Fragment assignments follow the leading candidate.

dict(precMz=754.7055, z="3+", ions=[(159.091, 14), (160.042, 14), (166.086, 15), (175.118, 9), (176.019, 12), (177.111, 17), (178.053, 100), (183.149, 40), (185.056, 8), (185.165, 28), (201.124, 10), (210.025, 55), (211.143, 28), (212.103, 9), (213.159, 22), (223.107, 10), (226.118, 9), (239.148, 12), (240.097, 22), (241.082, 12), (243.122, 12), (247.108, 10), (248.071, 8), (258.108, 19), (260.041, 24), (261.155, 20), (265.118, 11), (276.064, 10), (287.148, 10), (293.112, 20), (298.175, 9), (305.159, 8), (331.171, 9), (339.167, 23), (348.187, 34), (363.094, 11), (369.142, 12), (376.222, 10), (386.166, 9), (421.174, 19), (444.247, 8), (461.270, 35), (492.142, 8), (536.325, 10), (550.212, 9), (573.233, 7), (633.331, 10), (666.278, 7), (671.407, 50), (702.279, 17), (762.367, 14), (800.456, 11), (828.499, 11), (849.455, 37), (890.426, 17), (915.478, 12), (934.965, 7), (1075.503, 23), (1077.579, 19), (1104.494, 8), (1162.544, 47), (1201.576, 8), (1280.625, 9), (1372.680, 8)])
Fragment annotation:
y2: 261.155
y3: 348.187
y4: 461.270
y6: 671.407
y7: 800.456
y8: 915.478
y9: 1075.503
y10: 1162.544
y12: 1372.680
b2: 213.159
b3: 376.222
b5: 633.331
b6: 762.367
b7: 890.426
y3-NH3++: 166.086
y4-NH3: 444.247
a2: 185.165
internal PLS: 298.175
internal SC[Carbamidomethyl]D: 363.094
internal QEQ: 386.166
internal YEQ: 421.174
internal SC[Carbamidomethyl]DE: 492.142
internal YEQE: 550.212
internal PLSC[Carbamidomethyl]D: 573.233
internal PLSC[Carbamidomethyl]DE: 702.279
Possible identities:
* LVYEQEQPLSC[Carbamidomethyl]DEPILSNK (prob. 0.99)
Modified residues: carbamidomethylation on C11
Molecular formula: C98H156N24O35S
Calculated monoisotopic mass: 2261.0886 Da
Intensity explained: 40%
Bonds covered: 13 of 18
Observed mass: 2261.095 Da
Specificity: one end was not made by the enzyme

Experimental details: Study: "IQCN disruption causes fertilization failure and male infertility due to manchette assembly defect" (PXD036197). Species: Mus musculus. Sample conditions: strain: C57BL/6J; material: testis; time: 8 weeks of age; extract: calmodulin immunoprecipitation eluate. Enzymatic digestion was performed using trypsin. Data acquired on Q Exactive HF. Fragment peaks have been charge-reduced to 1+ wherever their charge could be determined.